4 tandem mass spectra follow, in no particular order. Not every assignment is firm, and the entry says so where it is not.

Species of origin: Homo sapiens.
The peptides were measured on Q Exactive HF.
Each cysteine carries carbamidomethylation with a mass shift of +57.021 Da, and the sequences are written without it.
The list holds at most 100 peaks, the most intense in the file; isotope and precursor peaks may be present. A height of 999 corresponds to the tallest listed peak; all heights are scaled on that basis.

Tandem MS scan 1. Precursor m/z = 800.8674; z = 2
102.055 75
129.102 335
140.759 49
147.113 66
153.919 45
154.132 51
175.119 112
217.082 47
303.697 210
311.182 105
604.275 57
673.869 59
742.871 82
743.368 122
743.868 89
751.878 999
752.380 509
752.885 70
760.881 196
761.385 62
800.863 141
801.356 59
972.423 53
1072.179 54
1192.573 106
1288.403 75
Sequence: not identified
Observed mass: 1599.720 Da

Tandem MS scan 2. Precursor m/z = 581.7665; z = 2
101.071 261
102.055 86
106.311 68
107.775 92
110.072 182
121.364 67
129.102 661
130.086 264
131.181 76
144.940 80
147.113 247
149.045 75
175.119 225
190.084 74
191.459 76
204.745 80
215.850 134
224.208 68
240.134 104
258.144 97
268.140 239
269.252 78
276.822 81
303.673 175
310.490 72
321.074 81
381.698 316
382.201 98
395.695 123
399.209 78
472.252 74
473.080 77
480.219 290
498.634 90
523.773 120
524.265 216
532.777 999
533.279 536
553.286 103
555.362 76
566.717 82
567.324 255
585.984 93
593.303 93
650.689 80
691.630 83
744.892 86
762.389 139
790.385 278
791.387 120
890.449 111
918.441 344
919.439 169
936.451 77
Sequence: no reliable match
Observed mass: 1161.518 Da

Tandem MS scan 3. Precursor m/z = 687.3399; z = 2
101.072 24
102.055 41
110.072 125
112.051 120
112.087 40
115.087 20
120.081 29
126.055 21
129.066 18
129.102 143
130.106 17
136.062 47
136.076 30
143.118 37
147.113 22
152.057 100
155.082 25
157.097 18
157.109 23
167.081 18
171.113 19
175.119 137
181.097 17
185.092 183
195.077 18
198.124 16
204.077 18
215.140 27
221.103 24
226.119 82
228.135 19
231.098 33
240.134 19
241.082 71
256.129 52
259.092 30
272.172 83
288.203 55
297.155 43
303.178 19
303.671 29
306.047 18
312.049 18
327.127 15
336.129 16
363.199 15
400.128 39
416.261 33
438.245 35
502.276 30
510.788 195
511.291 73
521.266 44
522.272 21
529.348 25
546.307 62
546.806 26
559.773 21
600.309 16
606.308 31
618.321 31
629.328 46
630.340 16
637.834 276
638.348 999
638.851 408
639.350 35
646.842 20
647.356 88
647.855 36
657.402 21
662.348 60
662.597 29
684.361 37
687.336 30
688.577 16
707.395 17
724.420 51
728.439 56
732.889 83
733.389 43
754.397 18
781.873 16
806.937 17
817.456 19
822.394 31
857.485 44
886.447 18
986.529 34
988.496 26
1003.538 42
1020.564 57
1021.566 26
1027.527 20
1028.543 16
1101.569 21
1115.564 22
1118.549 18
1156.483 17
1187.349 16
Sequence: (+42.01)-AAAPQAPGRGS(+79.97)LR [high]
Intensity explained: 51%; Species: Homo sapiens; Observed mass: 1372.665 Da; Order not fixed by the main ion series: A1-A2, P4-A6, P7-S11
Labelled peaks: 101.07 = immonium Q, 112.09 = immonium R-NH3, 155.08 = int PG, 157.10 = a2, 157.11 = y1-H2O, 167.08 = b2-H2O, 175.12 = y1, 185.09 = b2, 198.12 = int PQ-CO, 226.12 = int PQ, 228.14 = a3, 240.13 = int AAP, 256.13 = b3, 288.20 = y2, 297.16 = int APQ, 510.79 = y10-H3PO4^2, 511.29 = y10-H3PO4^2+i, 546.31 = y11-H3PO4^2, 546.81 = y11-H3PO4^2+i, 559.77 = y10^2, 638.35 = prec-H3PO4^2, 638.85 = prec-H3PO4^2+i, 639.35 = prec-H3PO4^2+2i, 687.34 = prec^2, 724.42 = y7-H3PO4, 822.39 = y7, 988.50 = b11-H3PO4, 1020.56 = y10-H3PO4, 1021.57 = y10-H3PO4+i, 1101.57 = b12-H3PO4, 1118.55 = y10

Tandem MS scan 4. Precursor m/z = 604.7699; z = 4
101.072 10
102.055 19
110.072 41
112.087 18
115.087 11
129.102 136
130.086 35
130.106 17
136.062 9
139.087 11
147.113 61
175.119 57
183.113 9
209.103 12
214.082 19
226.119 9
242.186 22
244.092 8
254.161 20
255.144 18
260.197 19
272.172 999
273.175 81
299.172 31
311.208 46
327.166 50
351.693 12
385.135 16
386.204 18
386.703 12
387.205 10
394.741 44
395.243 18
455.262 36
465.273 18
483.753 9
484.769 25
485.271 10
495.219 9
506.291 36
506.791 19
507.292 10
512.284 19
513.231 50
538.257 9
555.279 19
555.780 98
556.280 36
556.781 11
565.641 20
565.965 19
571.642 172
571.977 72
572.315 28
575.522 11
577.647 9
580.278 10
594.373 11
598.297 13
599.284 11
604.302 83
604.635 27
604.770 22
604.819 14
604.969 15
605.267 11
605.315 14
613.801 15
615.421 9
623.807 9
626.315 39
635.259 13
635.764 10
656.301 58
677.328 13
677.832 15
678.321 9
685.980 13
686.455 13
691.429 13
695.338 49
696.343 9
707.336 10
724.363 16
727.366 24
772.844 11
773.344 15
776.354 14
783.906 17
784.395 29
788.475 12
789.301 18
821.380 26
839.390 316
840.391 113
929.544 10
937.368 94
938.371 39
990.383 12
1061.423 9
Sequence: no reliable match
Observed mass: 2415.050 Da